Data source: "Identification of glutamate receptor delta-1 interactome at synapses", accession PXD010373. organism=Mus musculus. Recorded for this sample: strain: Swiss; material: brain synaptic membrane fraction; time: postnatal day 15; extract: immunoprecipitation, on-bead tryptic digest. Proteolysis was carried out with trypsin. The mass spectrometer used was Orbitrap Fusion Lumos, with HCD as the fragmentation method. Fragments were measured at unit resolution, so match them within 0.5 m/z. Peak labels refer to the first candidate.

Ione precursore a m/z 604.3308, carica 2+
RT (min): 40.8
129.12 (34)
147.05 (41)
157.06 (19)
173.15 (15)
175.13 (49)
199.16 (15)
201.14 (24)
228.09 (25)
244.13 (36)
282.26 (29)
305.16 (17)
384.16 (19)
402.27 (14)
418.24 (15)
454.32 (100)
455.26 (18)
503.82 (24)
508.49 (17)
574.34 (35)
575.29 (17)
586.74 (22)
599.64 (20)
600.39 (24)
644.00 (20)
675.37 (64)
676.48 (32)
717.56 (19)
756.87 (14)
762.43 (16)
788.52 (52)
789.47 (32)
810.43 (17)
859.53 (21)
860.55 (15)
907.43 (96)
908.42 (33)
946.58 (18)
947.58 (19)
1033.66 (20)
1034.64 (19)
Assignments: {"y3+": 305.16, "y4+": 418.24, "y6+": 574.34, "y7+": 675.37, "y8+": 788.52, "y9+": 859.53, "y10+": 946.58, "y11+": 1033.66, "b2+": 175.13, "y1-H2O+": 129.12, "y2-NH3+": 201.14, "y11-H2O++": 508.49, "b2-H2O+": 157.06, "b3-H2O+": 244.13, "b5-H2O+": 402.27, "a9+": 762.43, "a2+ or y1+": 147.05, "y6+ isotope": 575.29, "y7+ isotope": 676.48, "y8+ isotope": 789.47, "y9+ isotope": 860.55}
Peptide matches: {"SSSSALTGVLSAK": "99%"}
PTMs: none | Error: +1.2 ppm | Explained intensity: 52% | Bonds covered: 8 of 12 | Protein's organism: Mus musculus | Precursor neutral mass: 1206.647 Da